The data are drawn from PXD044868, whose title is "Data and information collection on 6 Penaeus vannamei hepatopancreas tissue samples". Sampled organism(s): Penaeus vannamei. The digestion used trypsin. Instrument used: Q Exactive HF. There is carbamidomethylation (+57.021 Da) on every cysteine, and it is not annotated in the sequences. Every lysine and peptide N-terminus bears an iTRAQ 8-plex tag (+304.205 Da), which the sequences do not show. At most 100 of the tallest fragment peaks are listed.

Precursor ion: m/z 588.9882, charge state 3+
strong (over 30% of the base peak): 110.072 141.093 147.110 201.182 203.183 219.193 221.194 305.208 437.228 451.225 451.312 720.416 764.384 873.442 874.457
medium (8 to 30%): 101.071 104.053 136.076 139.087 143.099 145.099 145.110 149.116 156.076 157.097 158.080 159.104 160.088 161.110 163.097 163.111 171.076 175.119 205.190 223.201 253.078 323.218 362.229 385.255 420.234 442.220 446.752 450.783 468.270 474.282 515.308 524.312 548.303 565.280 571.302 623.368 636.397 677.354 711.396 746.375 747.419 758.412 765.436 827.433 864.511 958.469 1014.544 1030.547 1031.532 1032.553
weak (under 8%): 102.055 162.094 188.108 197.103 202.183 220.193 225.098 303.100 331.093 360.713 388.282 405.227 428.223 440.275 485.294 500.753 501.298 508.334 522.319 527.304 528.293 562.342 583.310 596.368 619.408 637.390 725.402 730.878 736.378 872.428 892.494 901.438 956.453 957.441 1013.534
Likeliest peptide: GWESHVEGQK
Confidence: 0.99
Calculated monoisotopic mass: 1763.9416 Da
Precursor error: +0.7 ppm
Intensity explained: 26%
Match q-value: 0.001
Source protein: Dynein heavy chain, cytoplasmic (C7M84_025389, A0A3R7PSP3)
Protein's organism: Penaeus vannamei
Observed mass: 1763.943 Da
Residues the ladder does not order: G8-Q9
Annotation: y(1) at 451.312, y(3) at 636.397, y(4) at 765.436, y(5) at 864.511, b(1) at 362.229, b(2) at 548.303, b(3) at 677.354, b(4) at 764.384, b(5) at 901.438, b(5)++ at 451.225, b(6)++ at 500.753, b(7)++ at 565.280, y(2)-NH3 at 562.342, y(4)-H2O at 747.419, b(4)-H2O at 746.375, b(5)-H2O++ at 442.220, a(5) at 873.442, precursor-NH3+++ at 583.310, imm Q at 101.071, imm E at 102.055, imm H at 110.072